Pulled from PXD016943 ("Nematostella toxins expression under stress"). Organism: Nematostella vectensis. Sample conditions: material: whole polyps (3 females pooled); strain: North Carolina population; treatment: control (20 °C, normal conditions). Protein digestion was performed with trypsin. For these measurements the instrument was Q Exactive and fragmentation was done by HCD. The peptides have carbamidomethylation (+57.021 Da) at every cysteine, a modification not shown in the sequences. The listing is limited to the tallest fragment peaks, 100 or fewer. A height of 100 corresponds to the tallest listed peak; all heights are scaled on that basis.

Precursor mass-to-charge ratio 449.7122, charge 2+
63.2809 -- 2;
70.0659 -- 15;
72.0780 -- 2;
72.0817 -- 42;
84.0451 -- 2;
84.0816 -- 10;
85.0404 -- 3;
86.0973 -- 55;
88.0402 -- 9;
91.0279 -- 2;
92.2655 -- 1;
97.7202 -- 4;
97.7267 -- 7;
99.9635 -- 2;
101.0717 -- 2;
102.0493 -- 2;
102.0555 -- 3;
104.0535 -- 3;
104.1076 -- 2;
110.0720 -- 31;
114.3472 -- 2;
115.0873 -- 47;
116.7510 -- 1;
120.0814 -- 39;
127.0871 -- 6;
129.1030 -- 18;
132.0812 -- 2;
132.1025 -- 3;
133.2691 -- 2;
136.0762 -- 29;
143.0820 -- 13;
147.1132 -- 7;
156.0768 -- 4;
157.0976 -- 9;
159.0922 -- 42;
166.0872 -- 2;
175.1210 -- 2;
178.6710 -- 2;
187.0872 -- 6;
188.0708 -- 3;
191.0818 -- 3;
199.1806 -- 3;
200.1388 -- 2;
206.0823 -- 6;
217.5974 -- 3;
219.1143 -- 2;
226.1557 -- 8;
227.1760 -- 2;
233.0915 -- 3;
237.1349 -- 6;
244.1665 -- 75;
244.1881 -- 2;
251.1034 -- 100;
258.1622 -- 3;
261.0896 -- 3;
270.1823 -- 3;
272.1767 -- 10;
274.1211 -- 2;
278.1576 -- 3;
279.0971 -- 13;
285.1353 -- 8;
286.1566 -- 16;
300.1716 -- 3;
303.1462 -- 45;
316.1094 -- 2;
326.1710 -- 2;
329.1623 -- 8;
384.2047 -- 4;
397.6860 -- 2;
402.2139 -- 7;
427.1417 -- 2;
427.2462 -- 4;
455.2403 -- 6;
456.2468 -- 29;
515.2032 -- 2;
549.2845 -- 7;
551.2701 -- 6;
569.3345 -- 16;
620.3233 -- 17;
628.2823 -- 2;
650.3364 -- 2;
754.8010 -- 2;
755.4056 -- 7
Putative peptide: DYAFVHF [leaning, 75%] / something unlisted [doubtful, 25%]
Measured neutral mass: 897.410 Da
Peak labels:
* 251.1034 = a2
* 303.1462 = y2
* 72.0817 = Imm-V
* 120.0814 = Imm-F
* 110.0720 = Imm-H
* 136.0762 = Imm-Y
* 620.3233 = y5
* 279.0971 = b2
* 88.0402 = a1
* 285.1353 = y2-H2O
* 402.2139 = y3
* 549.2845 = y4
* 455.2403 = int. AFVH
* 384.2047 = y3-H2O
* 261.0896 = b2-H2O
* 166.0872 = y1